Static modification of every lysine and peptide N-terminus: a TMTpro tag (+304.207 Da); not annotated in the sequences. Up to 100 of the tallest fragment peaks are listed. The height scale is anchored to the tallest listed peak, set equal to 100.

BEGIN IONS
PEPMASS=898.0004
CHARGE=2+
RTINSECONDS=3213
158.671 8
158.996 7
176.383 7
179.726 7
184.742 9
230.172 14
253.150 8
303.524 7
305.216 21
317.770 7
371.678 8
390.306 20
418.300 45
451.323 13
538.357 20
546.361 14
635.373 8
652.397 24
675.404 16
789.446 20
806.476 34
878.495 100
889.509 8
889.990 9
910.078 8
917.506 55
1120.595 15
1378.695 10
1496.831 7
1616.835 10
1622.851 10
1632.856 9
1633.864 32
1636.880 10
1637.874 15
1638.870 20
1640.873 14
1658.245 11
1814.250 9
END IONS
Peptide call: IQENQPENSK [0.99]
Elemental formula: C64[13C]14H129N17[15N]4O26 | Monoisotopic mass: 1793.9769 Da | Intensity explained: 57% | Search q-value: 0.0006 | Protein: Dystonin (Dst, Q91ZU6) | Order not shown by the fragments: P6-E7
Identified fragments: 451.32 = y1 +K, 538.36 = y2 +S, 652.40 = y3 +N, 878.50 = y5 +PE, 1120.60 = y7 +NQ, 418.30 = b1 +I, 546.36 = b2 +Q, 675.40 = b3 +E, 789.45 = b4 +N, 917.51 = b5 +Q, 635.37 = y3-17, 390.31 = a1, 889.51 = a5, 305.22 = cleaved tag

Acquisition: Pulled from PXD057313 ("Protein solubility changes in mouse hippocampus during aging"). The specimen is from Mus musculus. Sample details: run type: fraction series; material: hippocampus; fraction: 34. Proteins were digested with trypsin. Instrument and fragmentation method: Orbitrap Exploris 480, HCD.